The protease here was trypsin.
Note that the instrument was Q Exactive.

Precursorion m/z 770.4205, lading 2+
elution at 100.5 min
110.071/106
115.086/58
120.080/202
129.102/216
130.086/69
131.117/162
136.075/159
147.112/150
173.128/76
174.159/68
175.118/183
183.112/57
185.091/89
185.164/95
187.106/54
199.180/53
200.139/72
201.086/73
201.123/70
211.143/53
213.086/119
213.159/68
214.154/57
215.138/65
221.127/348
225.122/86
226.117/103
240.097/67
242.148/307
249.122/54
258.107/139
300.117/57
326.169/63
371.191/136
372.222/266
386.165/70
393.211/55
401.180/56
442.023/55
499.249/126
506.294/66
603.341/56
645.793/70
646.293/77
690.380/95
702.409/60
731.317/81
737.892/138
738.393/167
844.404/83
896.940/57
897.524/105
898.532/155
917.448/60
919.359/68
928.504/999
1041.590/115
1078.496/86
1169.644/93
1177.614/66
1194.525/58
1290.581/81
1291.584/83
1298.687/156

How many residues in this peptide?
Its length is 13 residues.

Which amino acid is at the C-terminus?
R, that is, arginine.

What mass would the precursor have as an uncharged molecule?
Subtract 1.00728 from the m/z and multiply the result by 2: 1538.826 Da.

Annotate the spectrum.
  175.118 y1
  603.341 y5
  702.409 y6
  928.504 y8
  1041.590 y9
  1169.644 y10
  1298.687 y11
  242.148 b2
  371.191 b3
  499.249 b4
  225.122 b2-NH3
  214.154 a2
  326.169 int(PEV)
  386.165 int(QEQ)

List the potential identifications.
LQEQIPEVSEIVR
Probability correct: 99%
Not ruled out: n/a
Probable second peptide in the scan: TFPDSFIDEDPQK (2+), giving y1 147.112, b2 249.122, y3 372.222, y6 731.317, y7 844.404, y9 1078.496, y11 1290.581